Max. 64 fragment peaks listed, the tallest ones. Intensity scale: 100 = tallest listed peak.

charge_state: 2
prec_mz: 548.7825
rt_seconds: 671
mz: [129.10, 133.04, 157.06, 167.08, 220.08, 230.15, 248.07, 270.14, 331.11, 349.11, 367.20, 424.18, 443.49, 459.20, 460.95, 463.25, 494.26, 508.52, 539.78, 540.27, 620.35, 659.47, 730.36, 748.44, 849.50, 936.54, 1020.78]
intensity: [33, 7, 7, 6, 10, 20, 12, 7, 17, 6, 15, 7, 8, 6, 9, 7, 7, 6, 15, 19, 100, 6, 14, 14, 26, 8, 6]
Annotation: 133.04 is a1, 220.08 is a2, 230.15 is TK internal, 248.07 is b2, 270.14 is y3, 331.11 is b3-H2O, 349.11 is b3, 367.20 is y4, 459.20 is b4-H2O, 539.78 is precursor-H2O++, 540.27 is precursor-NH3++, 620.35 is y6, 730.36 is b6, 748.44 is y7, 849.50 is y8, 936.54 is y9
Ranked matches: {"C[Carbamidomethyl]STKPRPPPG": "high, 99%"}
Calculated mass: 1095.5495 Da
Intensity explained: 74%
Cleavages seen: 6 of 9
Source protein: Cyclic GMP-AMP synthase (CGAS, Q8N884)
Protein's organism: Homo sapiens
Observed mass: 1095.550 Da
Specificity: one end was not made by the enzyme
Order not shown by the fragments: P5-R6, P8-G10

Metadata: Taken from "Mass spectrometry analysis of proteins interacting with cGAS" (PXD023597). The sample analysed here came from Homo sapiens. Experimental condition: strain: HEK293A; material: cell lysate immunoprecipitate; extract: S-protein agarose pull-down, SDS-PAGE gel slices, trypsin digest. Proteolysis was carried out with trypsin. Instrument: LTQ Orbitrap Elite; fragmentation: HCD.